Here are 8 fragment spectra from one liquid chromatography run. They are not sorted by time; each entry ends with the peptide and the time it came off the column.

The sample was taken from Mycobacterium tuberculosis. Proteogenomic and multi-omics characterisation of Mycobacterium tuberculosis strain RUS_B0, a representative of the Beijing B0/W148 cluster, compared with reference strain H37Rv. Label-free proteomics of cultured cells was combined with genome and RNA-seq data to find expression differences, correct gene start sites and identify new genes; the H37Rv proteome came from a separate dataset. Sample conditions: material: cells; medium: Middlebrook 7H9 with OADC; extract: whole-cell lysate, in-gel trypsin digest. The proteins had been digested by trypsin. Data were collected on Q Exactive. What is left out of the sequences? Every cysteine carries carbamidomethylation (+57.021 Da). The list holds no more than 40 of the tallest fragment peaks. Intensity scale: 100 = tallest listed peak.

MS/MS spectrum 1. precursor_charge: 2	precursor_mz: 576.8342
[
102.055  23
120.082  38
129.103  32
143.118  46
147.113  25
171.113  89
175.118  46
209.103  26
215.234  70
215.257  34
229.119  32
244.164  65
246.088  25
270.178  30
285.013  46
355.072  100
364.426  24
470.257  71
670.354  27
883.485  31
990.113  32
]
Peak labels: y1 +K (147.113); y2 +P (244.164); y4 +PE (470.257); y8 (883.485); b2 +AV (171.113); b3 +V (270.178); y1-H2O (129.103); a2 (143.118); imm(E) (102.055)
Best hit: AVVVQSVPEPK
Posterior probability: 0.99
Lower-ranked matches: none close
Recorded at 24.5 min

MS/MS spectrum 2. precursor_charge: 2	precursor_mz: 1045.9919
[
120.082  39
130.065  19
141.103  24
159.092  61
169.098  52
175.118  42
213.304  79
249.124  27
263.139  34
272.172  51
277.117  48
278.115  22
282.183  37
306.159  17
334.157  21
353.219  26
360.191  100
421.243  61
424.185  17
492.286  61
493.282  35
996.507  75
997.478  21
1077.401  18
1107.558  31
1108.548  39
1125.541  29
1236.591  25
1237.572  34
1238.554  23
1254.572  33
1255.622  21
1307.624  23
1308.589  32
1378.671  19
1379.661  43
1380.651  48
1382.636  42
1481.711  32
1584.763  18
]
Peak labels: y1 +R (175.118); y2 +P (272.172); y9 (996.507); y10 +E (1125.541); y11 +E (1254.572); y12 +Q (1382.636); y13 +V (1481.711); b2 +EF (277.117); b3 +F (424.185); y11-NH3 (1237.572); a2 (249.124); imm(F) (120.082); imm(W) (159.092)
Best hit: EFFWVQEEPANQGAWPR
Posterior probability: 0.98
Lower-ranked matches: none close
Recorded at 66.2 min

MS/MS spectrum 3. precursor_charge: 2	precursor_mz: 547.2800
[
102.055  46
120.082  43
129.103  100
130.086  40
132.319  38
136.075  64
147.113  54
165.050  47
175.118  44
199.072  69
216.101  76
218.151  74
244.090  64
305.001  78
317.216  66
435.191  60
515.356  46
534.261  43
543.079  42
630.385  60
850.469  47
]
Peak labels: y1 +K (147.113); y2 +A (218.151); y3 +V (317.216); y5 +VV (515.356); y6 +D (630.385); y8 +GY (850.469); b2 +NE (244.090); y1-H2O (129.103); y1-NH3 (130.086); a2 (216.101); GYDV internal (435.191); imm(E) (102.055); imm(Y) (136.075)
Best hit: NEGYDVVVAK
Posterior probability: 0.99
Lower-ranked matches: none close
Recorded at 24.7 min

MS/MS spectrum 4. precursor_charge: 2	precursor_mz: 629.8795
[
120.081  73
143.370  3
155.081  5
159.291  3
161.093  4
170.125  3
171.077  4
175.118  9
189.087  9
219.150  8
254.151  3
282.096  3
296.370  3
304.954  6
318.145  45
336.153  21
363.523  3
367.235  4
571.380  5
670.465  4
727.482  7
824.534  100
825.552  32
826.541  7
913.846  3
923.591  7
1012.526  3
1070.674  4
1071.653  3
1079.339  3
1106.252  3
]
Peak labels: y1 +R (175.118); y6 (670.465); y7 +G (727.482); y8 +P (824.534); y9 +V (923.591); y10 +F (1070.674); b2 +TS (189.087); b3 +F (336.153); b2-H2O (171.077); b3-H2O (318.145); a2 (161.093); PG internal (155.081); VPG internal (254.151); PGVL internal (367.235); imm(F) (120.081)
Best hit: TSFVPGVLLAVR
Posterior probability: 0.99
Lower-ranked matches: none close
Recorded at 64.2 min

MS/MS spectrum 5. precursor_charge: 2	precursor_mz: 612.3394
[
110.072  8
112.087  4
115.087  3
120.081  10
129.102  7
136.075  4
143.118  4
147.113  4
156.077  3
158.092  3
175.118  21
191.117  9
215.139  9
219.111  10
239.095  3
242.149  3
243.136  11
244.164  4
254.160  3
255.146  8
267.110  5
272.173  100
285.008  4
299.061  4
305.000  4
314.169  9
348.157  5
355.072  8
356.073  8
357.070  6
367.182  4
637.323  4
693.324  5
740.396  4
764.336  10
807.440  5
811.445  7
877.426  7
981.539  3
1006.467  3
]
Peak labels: y1 +R (175.118); y6 (740.396); y7 +A (811.445); y9 +AV (981.539); b2 +IE (243.136); b3 +A (314.169); y1-NH3 (158.092); a2 (215.139); AVA internal (242.149); imm(H) (110.072); imm(R-NH3) (112.087)
Best hit: IEAVAIDTVHR
Posterior probability: 0.99
Lower-ranked matches: none close
Recorded at 24.6 min

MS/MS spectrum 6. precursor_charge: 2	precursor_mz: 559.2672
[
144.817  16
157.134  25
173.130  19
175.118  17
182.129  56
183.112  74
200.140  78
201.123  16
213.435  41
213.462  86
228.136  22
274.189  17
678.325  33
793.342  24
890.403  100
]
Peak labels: y1 +R (175.118); y5 (678.325); y6 +D (793.342); y7 +P (890.403); b2 +QV (228.136); a2 (200.140)
Best hit: QVPDTWSER
Posterior probability: 0.99
Lower-ranked matches: none close
Recorded at 29.5 min

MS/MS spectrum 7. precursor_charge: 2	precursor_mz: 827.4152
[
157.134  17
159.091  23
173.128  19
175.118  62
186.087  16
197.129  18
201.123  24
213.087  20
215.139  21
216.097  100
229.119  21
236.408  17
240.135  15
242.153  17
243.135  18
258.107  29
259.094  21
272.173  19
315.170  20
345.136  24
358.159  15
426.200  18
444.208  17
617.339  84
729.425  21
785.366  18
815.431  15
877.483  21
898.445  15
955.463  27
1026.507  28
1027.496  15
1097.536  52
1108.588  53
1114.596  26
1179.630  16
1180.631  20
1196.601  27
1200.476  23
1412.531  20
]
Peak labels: y1 +R (175.118); y6 (785.366); y7 +L (898.445); y8 +G (955.463); y9 +A (1026.507); y10 +A (1097.536); y11 +V (1196.601); b2 +IS (201.123); a2 (173.128); SQEV internal (444.208)
Best hit: ISQEVAAGLEFYGNR
Posterior probability: 0.99
Lower-ranked matches: none close
Recorded at 57.0 min

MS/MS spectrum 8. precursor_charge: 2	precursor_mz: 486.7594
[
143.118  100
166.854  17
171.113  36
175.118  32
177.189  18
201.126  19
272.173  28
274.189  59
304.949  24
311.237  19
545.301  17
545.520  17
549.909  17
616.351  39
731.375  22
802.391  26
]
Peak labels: y1 +R (175.118); y2 +V (274.189); y5 +GVD (545.301); y6 +A (616.351); y7 +D (731.375); y8 +A (802.391); b2 +GL (171.113); a2 (143.118)
Best hit: GLADAGVDVR
Posterior probability: 0.99
Lower-ranked matches: none close
Recorded at 28.6 min